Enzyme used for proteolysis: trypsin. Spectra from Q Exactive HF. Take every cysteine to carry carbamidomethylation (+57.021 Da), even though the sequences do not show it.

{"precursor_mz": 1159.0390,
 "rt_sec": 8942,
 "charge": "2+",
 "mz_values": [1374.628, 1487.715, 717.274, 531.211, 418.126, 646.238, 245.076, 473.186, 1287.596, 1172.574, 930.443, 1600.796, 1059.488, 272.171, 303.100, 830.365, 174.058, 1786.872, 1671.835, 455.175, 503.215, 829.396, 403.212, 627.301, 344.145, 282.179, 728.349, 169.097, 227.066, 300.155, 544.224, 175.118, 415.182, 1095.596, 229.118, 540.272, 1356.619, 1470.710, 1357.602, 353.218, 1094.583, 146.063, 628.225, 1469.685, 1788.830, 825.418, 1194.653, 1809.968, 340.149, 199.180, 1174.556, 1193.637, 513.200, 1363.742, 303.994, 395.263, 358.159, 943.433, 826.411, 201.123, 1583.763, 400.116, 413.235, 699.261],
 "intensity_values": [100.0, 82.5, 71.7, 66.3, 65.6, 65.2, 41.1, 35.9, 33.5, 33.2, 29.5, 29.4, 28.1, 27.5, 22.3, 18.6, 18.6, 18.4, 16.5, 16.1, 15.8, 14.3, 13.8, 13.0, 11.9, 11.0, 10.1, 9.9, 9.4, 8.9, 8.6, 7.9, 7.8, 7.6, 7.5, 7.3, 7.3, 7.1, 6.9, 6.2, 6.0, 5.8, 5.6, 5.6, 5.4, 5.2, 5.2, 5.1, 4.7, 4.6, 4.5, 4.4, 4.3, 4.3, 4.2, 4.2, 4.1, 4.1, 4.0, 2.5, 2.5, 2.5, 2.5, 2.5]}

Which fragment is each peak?
175.12 y1 +R, 272.17 y2 +P, 403.21 y3 +M, 540.27 y4 +H, 627.30 y5 +S, 728.35 y6 +T, 829.40 y7 +T, 930.44 y8 +T, 1059.49 y9 +E, 1172.57 y10 +L, 1287.60 y11 +D, 1374.63 y12 +S, 1487.72 y13 +L, 1600.80 y14 +L, 1671.84 y15 +A, 1786.87 y16 +D, 174.06 b1 +(+42.01)-M, 303.10 b2 +E, 418.13 b3 +D, 531.21 b4 +L, 646.24 b5 +D, 717.27 b6 +A, 830.37 b7 +L, 943.43 b8 +L, 1356.62 y12-H2O, 1357.60 y12-NH3, 1583.76 y14-NH3, 400.12 b3-H2O, 513.20 b4-H2O, 628.23 b5-H2O, 699.26 b6-H2O, 146.06 a1, 503.22 a4, 201.12 internal LS, 227.07 internal ED-H2O, 229.12 internal DL, 245.08 internal ED, 300.16 internal LDA, 340.15 internal EDL-H2O, 344.15 internal DLD, 358.16 internal EDL, 413.24 internal LDAL, 415.18 internal DLDA, 473.19 internal EDLD

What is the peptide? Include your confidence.
(+42.01)-MEDLDALLSDLETTTSHMPR (confidence 0.99)

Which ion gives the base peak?
For m/z 1374.628, the assignment is y12: the last 12 residues (SDLETTTSHMPR), charge 1+.

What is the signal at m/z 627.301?
The signal at m/z 627.301 is annotated y5: the last 5 residues (SHMPR), charge 1+.

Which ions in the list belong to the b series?
b1, b2, b3, b4, b5, b6, b7 and b8.